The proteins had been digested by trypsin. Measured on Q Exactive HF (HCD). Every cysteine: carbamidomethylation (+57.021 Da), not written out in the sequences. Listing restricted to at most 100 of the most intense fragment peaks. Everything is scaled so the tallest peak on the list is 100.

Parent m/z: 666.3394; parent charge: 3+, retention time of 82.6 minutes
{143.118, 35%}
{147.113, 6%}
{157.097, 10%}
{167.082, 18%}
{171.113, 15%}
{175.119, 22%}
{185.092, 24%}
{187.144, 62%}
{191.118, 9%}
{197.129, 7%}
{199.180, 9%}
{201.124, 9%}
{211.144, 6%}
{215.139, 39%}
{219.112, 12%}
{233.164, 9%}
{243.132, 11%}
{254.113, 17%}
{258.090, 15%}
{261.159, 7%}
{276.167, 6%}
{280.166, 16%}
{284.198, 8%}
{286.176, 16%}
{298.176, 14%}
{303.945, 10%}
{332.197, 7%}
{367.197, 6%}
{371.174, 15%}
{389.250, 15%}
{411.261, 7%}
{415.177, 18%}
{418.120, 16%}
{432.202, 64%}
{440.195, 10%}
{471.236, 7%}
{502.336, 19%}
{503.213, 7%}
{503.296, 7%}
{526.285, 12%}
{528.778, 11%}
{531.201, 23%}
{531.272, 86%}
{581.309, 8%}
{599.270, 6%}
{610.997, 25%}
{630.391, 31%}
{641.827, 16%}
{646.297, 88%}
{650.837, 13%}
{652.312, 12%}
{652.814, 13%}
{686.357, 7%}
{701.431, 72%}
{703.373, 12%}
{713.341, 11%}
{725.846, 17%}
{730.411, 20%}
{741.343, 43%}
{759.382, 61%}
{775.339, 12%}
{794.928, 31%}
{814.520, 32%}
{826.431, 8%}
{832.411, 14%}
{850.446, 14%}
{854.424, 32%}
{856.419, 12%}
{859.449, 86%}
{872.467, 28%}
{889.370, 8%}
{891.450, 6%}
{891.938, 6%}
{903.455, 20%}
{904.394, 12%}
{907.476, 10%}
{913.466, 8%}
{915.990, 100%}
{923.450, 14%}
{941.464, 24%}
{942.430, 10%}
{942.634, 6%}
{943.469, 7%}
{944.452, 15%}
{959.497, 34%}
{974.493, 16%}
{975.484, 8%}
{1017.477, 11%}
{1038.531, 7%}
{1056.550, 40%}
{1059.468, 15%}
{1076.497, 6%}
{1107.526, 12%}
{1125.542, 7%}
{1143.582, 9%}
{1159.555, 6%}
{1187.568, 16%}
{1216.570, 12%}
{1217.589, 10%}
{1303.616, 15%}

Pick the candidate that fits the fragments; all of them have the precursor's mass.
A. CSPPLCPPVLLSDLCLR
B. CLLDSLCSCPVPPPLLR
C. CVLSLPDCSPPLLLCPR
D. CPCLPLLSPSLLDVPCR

D, that is, CPCLPLLSPSLLDVPCR. A count of matched b and y ions gives 1 for A, 1 for B, 2 for C and 17 for D.

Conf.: near certain, 98%
Fragment ions:
- y1, 175.119
- y3, 432.202
- y4, 531.272
- y5, 646.297
- y6, 759.382
- y7, 872.467
- y8, 959.497
- y9, 1056.550
- y9++, 528.778
- y10, 1143.582
- b2, 258.090
- b3, 418.120
- b4, 531.201
- b6, 741.343
- b7, 854.424
- b8, 941.464
- b10, 1125.542
- y3-NH3, 415.177
- b8-H2O, 923.450
- b10-H2O, 1107.526
- a4, 503.213
- a7, 826.431
- a8, 913.466
- int(LSP-H2O), 280.166
- int(LSP), 298.176
- int(PCL), 371.174
- int(PLLS), 411.261
- int(PSLLD), 526.285
- int(PCLPL), 581.309